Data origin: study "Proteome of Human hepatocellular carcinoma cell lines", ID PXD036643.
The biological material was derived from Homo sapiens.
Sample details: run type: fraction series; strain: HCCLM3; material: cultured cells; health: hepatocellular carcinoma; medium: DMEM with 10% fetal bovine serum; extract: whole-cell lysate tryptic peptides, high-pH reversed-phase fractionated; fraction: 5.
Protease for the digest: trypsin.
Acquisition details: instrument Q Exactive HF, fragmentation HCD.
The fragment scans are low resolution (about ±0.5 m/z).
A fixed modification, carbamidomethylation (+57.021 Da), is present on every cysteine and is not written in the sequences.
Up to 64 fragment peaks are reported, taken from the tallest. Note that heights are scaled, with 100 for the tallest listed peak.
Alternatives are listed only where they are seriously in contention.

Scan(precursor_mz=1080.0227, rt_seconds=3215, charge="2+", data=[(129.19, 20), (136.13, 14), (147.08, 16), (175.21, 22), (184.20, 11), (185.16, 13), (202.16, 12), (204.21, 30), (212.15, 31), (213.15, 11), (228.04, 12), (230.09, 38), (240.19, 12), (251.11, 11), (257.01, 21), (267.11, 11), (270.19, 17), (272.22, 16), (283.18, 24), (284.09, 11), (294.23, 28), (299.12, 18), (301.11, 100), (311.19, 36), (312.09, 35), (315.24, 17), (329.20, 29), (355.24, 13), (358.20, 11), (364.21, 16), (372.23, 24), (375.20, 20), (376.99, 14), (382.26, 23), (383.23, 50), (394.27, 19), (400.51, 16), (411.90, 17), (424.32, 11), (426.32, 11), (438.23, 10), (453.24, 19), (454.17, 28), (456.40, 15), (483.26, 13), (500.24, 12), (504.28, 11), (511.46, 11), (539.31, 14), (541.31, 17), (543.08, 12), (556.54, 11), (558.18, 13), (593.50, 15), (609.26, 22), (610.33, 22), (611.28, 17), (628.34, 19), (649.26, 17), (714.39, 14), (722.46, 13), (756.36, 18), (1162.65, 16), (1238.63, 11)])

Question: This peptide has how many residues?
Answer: 20 amino acid residues.

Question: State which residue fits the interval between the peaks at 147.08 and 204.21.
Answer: A difference of 57.13 is observed; it matches glycine (G), residue mass 57.02.

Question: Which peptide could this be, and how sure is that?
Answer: QTVAASSIYSMYTQQQAPGK (confident)

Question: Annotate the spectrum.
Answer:
ion	m/z
y1	147.08
y2	204.21
y4	372.23
y5	500.24
y7	756.36
y11	1238.63
b2	230.09
b3	329.20
b6	558.18
y1-H2O	129.19
y3-H2O	283.18
y4-NH3	355.24
y5-NH3	483.26
y6-H2O	610.33
b2-H2O	212.15
b3-H2O	311.19
b4-H2O	382.26
b4-NH3	383.23
b5-H2O	453.24
b5-NH3	454.17
b6-NH3	541.31
a2	202.16
y3 or a3	301.11
y6 or b7-NH3	628.34
Y immonium	136.13

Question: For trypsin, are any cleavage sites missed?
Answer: Zero missed sites.